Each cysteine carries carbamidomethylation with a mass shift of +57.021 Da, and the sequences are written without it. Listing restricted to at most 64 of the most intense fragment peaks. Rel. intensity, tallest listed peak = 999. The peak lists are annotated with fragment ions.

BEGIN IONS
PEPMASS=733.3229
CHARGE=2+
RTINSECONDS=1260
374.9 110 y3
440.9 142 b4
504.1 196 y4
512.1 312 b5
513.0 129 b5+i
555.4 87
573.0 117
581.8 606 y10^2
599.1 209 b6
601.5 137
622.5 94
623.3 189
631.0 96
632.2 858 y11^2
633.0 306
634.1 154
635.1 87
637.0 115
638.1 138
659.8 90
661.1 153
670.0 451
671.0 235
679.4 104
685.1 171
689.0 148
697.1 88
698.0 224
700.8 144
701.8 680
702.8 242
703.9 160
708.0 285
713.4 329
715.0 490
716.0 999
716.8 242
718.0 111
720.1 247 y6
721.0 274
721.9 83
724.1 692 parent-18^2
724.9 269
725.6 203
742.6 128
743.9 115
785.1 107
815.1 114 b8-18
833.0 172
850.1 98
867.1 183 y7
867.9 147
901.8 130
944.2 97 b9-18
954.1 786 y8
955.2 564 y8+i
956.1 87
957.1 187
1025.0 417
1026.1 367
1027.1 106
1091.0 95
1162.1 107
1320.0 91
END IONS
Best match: AMTHASFSEENNK (very strong, 99%)
PTMs: none
Molecular formula: C60H92N18O23S
Monoisotopic mass: 1464.6303 Da
Mass error: +0.6 ppm
Bonds covered: 8 of 12
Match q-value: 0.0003
Measured neutral mass: 1464.631 Da

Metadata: The protease here was trypsin. Dissociation method: CID. Low-resolution MS/MS; allow 0.5 m/z on fragment masses.